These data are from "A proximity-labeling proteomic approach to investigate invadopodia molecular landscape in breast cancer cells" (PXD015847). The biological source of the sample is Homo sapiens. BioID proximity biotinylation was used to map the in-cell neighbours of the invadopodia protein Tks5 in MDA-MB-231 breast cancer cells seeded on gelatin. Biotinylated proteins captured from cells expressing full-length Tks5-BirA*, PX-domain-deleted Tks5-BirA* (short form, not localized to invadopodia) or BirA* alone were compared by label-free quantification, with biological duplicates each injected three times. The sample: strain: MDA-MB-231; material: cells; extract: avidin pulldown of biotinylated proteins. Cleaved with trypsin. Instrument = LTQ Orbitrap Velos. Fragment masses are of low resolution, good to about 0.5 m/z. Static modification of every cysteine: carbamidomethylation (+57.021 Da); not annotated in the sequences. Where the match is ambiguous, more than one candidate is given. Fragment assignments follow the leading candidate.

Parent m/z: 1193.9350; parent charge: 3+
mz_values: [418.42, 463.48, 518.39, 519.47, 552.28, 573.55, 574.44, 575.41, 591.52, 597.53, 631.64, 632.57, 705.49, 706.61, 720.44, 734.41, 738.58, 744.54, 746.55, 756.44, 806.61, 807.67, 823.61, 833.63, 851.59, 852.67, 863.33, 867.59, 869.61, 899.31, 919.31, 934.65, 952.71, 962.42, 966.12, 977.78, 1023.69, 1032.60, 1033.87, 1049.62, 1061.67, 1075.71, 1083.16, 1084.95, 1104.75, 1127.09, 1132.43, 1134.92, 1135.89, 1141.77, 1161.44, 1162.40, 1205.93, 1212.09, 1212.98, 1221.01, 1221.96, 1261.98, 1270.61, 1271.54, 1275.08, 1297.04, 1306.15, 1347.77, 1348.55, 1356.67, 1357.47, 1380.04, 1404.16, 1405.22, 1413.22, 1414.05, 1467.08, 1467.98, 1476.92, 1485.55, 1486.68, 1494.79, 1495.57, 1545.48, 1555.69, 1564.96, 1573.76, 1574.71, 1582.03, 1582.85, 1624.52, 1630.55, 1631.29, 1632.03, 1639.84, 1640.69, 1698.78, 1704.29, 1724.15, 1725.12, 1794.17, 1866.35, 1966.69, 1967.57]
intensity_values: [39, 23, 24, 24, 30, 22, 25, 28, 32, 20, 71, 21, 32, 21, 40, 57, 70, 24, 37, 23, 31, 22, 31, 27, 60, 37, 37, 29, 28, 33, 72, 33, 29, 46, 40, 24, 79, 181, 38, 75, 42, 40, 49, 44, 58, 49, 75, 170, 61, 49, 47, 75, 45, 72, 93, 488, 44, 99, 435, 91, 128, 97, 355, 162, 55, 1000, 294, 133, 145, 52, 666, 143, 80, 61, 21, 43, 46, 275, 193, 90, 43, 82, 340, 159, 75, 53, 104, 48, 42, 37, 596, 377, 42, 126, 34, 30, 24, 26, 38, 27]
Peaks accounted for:
418.42,y3+ +N[+0.9840]KR
746.55,y6+ +NTI
1032.60,y9+ +GTQ
1380.04,y12+ +PLH
1467.08,y13+ +S
1724.15,y15+ +KE
919.31,y16++ +I
1134.92,y20++
1221.01,y22++ +TA
1270.61,y23++ +V
1306.15,y24++ +A
1356.67,y25++ +T
1413.22,y26++ +I
1573.76,y29++ +GTY
756.44,b7+
869.61,b8+ +I
1275.08,b24++
1582.03,b30++
1297.04,y24-H2O++
1404.16,y26-H2O++
575.41,b6-H2O+
851.59,b8-H2O+
1023.69,b10-H2O+
852.67,b8-H2O+ isotope
1467.98,y13+ isotope
1725.12,y15+ isotope
Best match: GEFTGTYITAVTATSNEIKESPLHGTQNTIN[+0.9840]KR
Probability: 0.45
Runners-up: GEFTGTYITAVTATSNEIKESPLHGTQN[+0.9840]TINKR [0.40]; GEFTGTYITAVTATSNEIKESPLHGTQ[+0.9840]NTINKR [0.05]
Source protein: Avidin (AVD, P02701) | Protein's organism: Gallus gallus | Measured neutral mass: 3578.783 Da